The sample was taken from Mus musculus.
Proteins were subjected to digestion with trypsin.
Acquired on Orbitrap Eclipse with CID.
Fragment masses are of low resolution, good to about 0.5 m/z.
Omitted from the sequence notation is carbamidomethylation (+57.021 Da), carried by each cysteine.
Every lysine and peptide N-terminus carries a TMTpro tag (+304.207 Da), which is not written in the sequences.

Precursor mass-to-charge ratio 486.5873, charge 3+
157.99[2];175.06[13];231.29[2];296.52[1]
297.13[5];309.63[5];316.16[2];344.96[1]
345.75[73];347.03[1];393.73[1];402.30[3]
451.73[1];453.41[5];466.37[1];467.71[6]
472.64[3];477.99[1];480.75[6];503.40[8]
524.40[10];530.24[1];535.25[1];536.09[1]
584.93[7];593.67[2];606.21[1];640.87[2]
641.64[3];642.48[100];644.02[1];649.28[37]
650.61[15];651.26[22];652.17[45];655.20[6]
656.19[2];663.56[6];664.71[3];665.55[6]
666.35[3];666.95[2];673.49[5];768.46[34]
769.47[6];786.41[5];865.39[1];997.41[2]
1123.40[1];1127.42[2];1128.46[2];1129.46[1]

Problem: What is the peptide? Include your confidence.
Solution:
1. RGGDLMAYDR [99%]

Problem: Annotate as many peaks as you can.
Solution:
175.06,y(1)+
345.75,b(4)++
402.30,b(5)++
453.41,y(3)+
467.71,b(6)++
480.75,prec-H2O+++
503.40,b(7)++
524.40,y(4)+
584.93,b(8)++
642.48,b(9)++
655.20,y(5)+
656.19,y(5)+ isotope
673.49,b(4)-NH3+
768.46,y(6)+
769.47,y(6)+ isotope

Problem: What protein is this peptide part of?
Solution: Heterogeneous nuclear ribonucleoprotein K (Hnrnpk, P61979), residues 316 to 325.

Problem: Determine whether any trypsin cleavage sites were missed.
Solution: 1, C-terminal to R1.